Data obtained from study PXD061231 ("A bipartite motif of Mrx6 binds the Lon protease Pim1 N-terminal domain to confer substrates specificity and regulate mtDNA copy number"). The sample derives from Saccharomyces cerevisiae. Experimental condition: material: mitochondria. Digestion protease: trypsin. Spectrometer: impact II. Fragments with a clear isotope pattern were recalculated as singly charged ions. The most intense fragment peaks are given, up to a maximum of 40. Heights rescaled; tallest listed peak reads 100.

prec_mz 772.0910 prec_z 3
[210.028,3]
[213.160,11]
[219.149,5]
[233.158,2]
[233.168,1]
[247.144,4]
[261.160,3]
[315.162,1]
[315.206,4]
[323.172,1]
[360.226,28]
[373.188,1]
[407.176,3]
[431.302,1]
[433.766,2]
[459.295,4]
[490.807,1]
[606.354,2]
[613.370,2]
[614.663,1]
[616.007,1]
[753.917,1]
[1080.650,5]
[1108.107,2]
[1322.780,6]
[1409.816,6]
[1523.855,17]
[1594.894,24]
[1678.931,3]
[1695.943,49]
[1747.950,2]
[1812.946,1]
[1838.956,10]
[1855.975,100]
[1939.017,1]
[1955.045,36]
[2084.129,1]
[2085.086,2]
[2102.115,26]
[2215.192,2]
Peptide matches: {"VLFVC(cam)TANSLETIPRPLLDR": "99%"}
Mods: carbamidomethylation on C5
Calculated monoisotopic mass: 2313.2515 Da
Precursor mass error: -0.1 ppm
Matched intensity: 93%
Backbone bonds with an ion: 12 of 19
Taxon: Saccharomyces cerevisiae
Precursor neutral mass: 2313.251 Da
Residues the ladder does not order: L10-E11, T12-I13, P14-R15, P16-R20
Peak assignments:
213.160,b2
219.149,internal FV-CO
247.144,internal FV
261.160,internal LF
360.226,b3
407.176,internal FVC(cam)
431.302,a4
433.766,y7²⁺
459.295,b4
613.370,y5
753.917,y13-NH3²⁺
1080.650,y9
1108.107,y19²⁺
1322.780,y11
1409.816,y12
1523.855,y13
1594.894,y14
1678.931,y15-NH3
1695.943,y15
1838.956,y16-NH3
1855.975,y16
1955.045,y17
2085.086,y18-NH3
2102.115,y18
2215.192,y19